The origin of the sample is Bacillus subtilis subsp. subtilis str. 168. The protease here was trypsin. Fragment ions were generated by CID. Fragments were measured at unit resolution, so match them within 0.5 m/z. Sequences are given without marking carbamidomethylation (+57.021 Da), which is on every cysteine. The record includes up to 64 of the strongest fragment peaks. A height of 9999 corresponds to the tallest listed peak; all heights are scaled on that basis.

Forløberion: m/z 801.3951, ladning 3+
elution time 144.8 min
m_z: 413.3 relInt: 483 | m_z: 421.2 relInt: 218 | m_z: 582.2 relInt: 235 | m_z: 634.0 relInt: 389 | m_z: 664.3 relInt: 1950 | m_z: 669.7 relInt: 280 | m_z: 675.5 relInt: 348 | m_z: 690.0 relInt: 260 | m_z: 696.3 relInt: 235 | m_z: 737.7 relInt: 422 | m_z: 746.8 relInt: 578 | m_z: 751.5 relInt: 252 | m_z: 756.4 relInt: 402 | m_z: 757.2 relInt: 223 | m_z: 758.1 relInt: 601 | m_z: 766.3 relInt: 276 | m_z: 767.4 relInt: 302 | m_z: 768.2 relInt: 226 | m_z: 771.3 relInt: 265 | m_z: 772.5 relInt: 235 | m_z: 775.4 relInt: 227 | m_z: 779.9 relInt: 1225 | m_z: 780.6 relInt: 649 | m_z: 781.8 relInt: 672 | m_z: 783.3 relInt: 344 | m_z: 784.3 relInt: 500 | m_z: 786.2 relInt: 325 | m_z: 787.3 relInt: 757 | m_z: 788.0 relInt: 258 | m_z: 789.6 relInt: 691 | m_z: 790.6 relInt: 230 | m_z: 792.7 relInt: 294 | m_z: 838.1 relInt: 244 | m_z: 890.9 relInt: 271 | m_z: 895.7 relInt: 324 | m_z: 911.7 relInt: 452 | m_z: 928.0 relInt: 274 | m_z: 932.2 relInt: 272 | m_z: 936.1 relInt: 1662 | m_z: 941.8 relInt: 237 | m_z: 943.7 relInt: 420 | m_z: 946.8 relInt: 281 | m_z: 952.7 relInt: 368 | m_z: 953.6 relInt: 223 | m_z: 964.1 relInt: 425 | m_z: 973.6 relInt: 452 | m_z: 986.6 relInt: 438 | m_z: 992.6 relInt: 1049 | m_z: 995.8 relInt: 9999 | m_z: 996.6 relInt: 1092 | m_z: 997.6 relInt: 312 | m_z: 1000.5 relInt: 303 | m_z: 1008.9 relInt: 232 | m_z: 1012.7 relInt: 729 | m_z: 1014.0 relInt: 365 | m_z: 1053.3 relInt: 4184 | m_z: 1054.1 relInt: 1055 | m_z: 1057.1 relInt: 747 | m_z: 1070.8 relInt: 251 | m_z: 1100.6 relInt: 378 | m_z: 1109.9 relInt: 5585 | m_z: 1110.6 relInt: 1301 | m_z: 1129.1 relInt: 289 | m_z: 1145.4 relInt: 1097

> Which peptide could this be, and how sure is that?
LALDPSMYRDDLTLEEMVYK [high]

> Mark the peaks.
911.7: y7 | 1012.7: y8 | 838.1: y13++ | 995.8: y16++ | 664.3: y16+++ | 1053.3: y17++ | 1109.9: y18++ | 1145.4: y19++ | 413.3: b4